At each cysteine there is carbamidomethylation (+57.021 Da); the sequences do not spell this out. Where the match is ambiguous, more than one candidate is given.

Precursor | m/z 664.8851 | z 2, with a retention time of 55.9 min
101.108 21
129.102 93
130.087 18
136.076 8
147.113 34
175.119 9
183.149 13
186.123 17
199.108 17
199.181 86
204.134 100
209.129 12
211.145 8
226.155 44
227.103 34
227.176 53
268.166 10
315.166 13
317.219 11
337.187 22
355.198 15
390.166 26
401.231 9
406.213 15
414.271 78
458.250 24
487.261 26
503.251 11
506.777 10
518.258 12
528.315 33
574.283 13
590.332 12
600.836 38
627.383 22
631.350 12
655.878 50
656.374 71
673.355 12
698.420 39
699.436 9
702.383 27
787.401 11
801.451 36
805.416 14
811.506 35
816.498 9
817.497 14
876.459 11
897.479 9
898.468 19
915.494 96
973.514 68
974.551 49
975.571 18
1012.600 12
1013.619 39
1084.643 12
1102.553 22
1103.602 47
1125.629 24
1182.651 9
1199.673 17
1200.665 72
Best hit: KPEYLAVNPLGK
Chance of being right: 90%
PTMs: none; Elemental formula: C62H101N15O17; Monoisotopic mass: 1327.7500 Da; Precursor error: +4.3 ppm; Matched intensity: 72%; Precursor neutral mass: 1327.756 Da
What each peak is: 101.108 a1 | 129.102 y1-H2O | 130.087 y1-NH3 | 136.076 immonium Y | 147.113 y1 | 183.149 internal-PL-CO | 186.123 y2-H2O | 199.108 internal-PE-CO | 204.134 y2 | 209.129 b2-NH3 | 211.145 internal-PL | 226.155 b2 | 227.103 internal-PE | 268.166 internal-PLG | 317.219 y3 | 337.187 b3-H2O | 355.198 b3 | 390.166 internal-PEY | 401.231 b7 2+ | 414.271 y4 | 458.250 b8 2+ | 503.251 internal-PEYL | 506.777 b9 2+ | 518.258 b4 | 528.315 y5 | 574.283 internal-PEYLA | 600.836 y11 2+ | 627.383 y6 | 631.350 b5 | 655.878 precursor-H2O 2+ | 656.374 precursor-NH3 2+ | 673.355 internal-PEYLAV | 698.420 y7 | 702.383 b6 | 801.451 b7 | 811.506 y8 | 897.479 b8-H2O | 898.468 b8-NH3 | 915.494 b8 | 1103.602 y10 | 1125.629 b10 | 1182.651 b11 | 1200.665 y11
Likely interfering peptide: LIEPASQALMQK, charge 2, m/z 664.86; its peaks: 227.176 b2 | 406.213 y3 | 590.332 y5 | 876.459 y8 | 973.514 y9 | 1102.553 y10

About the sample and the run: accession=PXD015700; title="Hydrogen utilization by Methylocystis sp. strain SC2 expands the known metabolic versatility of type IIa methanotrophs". Taxonomy: Methylocystis hydrogenophila. Sample details: strain: SC2; material: cells. Enzyme used for proteolysis: trypsin. The spectra were recorded on Q Exactive.